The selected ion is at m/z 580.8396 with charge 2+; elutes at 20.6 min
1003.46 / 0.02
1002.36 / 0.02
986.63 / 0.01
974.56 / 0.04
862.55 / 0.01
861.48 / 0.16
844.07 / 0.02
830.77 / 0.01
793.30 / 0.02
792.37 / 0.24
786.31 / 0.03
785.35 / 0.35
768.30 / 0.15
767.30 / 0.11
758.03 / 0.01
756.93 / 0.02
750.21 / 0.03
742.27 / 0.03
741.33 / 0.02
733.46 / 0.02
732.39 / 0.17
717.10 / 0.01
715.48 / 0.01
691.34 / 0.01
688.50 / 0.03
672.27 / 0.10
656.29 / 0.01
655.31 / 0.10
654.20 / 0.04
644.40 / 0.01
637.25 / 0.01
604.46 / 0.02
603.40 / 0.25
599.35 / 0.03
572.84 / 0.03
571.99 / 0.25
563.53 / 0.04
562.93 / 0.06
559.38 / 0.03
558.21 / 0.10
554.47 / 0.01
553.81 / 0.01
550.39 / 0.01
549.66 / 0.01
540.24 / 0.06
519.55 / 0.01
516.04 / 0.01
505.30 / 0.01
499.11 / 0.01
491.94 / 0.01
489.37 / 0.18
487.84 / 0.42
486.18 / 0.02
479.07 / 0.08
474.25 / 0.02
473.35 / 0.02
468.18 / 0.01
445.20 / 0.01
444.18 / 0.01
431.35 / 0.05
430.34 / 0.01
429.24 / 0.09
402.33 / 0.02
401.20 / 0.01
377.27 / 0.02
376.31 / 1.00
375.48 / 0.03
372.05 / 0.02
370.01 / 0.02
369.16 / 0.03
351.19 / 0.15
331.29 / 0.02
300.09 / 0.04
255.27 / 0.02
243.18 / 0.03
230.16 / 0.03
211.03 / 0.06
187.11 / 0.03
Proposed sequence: SVIEENIK(+229.16)
Reliability: 99%
Modifications: a TMT 6/10/11-plex tag on K8 | Chemical formula: C48[13C]4H90N11[15N]O17 | Backbone bonds with an ion: 6 of 7 | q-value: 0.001 | Neutral mass: 1159.665 Da
Identified fragments: 187.11 b2 | 300.09 b3 | 376.31 y1 | 377.27 y1 M+1 | 429.24 b4 | 430.34 b4 M+1 | 431.35 y5++ | 487.84 y6++ | 489.37 y2 | 540.24 b5-H2O | 558.21 b5 | 559.38 b5 M+1 | 571.99 p-H2O++ | 603.40 y3 | 604.46 y3 M+1 | 655.31 b6-NH3 | 656.29 b6-NH3 M+1 | 672.27 b6 | 732.39 y4 | 733.46 y4 M+1 | 767.30 b7-H2O | 768.30 b7-NH3 | 785.35 b7 | 786.31 b7 M+1 | 861.48 y5 | 862.55 y5 M+1 | 974.56 y6

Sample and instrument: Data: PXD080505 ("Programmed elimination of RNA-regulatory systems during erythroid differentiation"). The study covers Homo sapiens and Mus musculus. The sample: material: sorted blood reticulocytes; method: TMT multiplexed, SPS-MS3 with FAIMS; fraction: BPRP fraction 05. Peptides were produced with trypsin as the protease. Fragmentation mode: CID. Expect fragment mass errors of up to 0.5 m/z.